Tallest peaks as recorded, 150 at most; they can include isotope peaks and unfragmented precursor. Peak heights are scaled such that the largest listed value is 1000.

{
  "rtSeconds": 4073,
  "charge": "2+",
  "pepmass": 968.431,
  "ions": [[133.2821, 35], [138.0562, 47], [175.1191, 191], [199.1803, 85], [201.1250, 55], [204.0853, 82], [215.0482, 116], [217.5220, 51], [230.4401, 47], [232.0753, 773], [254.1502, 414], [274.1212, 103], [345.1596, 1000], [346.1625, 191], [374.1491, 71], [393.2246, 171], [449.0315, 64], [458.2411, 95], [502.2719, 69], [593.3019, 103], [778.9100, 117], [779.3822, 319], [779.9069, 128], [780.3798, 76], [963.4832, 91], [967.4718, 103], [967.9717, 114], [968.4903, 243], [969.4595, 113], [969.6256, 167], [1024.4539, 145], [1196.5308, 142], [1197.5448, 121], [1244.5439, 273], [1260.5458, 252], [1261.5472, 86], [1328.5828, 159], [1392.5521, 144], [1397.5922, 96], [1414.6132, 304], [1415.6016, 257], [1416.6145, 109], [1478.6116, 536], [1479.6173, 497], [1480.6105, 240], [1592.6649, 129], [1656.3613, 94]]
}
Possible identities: {"AC[Carbamidomethyl]LISM[Oxidation]GYNMGEAEFAR": "confident, 98%"}
Chemical formula: C81H126N22O27S3; Matched intensity: 58%; From protein: F-actin cross-linking protein (Actn1, A1BN54); Measured neutral mass: 1934.847 Da
Ion assignments: [(175.1191, "y1"), (201.1250, "int IS"), (232.0753, "b2"), (274.1212, "int C[Carbamidomethyl]L"), (345.1596, "b3"), (346.1625, "b3 isotope"), (393.2246, "y3"), (458.2411, "b4"), (593.3019, "y5"), (779.3822, "y7"), (780.3798, "y7 isotope"), (1024.4539, "y9"), (1244.5439, "y11"), (1414.6132, "y13-CH4SO"), (1478.6116, "y13"), (1479.6173, "b14-CH4SO"), (1480.6105, "b14-CH4SO isotope")]

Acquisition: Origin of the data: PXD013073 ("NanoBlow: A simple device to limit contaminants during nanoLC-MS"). In terms of species, the sample is from Mus musculus. The enzyme used for digestion was trypsin. Acquisition details: instrument Q Exactive, fragmentation HCD.